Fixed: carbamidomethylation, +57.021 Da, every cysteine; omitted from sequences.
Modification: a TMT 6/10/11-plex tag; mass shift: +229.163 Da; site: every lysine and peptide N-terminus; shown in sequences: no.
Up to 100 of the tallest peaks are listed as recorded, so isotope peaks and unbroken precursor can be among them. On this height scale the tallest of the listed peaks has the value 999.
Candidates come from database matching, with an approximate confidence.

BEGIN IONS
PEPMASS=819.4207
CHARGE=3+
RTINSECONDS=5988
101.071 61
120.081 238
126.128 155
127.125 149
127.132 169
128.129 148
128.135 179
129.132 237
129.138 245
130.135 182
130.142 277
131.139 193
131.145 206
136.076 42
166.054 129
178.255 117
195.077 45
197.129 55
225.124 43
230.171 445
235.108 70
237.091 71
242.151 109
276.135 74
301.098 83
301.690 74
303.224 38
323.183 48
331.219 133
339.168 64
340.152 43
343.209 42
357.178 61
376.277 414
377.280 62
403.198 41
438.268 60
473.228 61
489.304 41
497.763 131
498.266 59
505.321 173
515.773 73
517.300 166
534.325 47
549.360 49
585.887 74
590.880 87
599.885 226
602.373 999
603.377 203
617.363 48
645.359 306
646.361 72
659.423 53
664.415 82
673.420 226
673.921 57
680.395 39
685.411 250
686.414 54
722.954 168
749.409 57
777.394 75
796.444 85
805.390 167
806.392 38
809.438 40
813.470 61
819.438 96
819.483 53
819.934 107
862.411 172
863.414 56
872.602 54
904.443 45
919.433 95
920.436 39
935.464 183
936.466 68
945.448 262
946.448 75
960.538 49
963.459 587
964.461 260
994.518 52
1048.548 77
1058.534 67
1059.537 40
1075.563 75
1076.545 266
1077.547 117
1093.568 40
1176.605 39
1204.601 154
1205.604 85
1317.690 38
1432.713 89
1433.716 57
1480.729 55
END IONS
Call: TWQCGTIQLDFQM(+15.99)PEK, probability 0.99
Molecular formula: C103[13C]8H172N24[15N]2O32S2
Precursor error: +4.9 ppm
Share of listed intensity explained: 75%
Bond coverage: 14 of 15
Organism: Desulfitobacterium hafniense
Observed mass: 2455.240 Da
Stretches of unproven order: F11-Q12
Marked peaks: y3+ 602.373, b6+ 963.459, tag ion 230.171, y1+ 376.277, b3+ 645.359, tag reporter 130.142, b7+ 1076.545, b6-H2O+ 945.448, b6+ 13C 964.461, y4-CH4SO+ 685.411, tag reporter 129.138, immonium F 120.081, tag reporter 129.132, tag reporter 131.145, y3+ 13C 603.377, tag reporter 131.139, a6+ 935.464, tag reporter 130.135, tag reporter 128.135, y2+ 505.321, b5+ 862.411, tag reporter 127.132, b4+ 805.390, b2+ 517.300, tag reporter 126.128, b8+ 1204.601, tag reporter 127.125, tag reporter 128.129, b1+ 331.219, b7+ 13C 1077.547, internal-IQ 242.151, b10+ 1432.713, b8+ 13C 1205.604, a7+ 1048.548, a4+ 777.394, b6-H2O+ 13C 946.448, y7-CH4SO+ 1075.563, internal-FQ 276.135, y3++ 301.690, b3+ 13C 646.361, a6+ 13C 936.466, b7-H2O+ 1058.534, y1+ 13C 377.280, y5-CH4SO+ 813.470, internal-QLD 357.178, immonium Q 101.071, y4+ 749.409, b10+ 13C 1433.716, b5+ 13C 863.414, y4-CH4SO+ 13C 686.414, y6-CH4SO+ 960.538, a3+ 617.363, a2+ 489.304, b7-H2O+ 13C 1059.537, a8+ 1176.605, b4+ 13C 806.392, b9+ 1317.690, a1+ 303.224

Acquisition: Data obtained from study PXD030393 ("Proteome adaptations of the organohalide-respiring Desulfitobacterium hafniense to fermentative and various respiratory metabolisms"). This one is from Desulfitobacterium hafniense DCB-2. Sample conditions: strain: DCB-2; material: cells; extract: OFF-Gel peptide fraction; fraction: 02. Digestion: trypsin. Instrument: Orbitrap Fusion Lumos, HCD.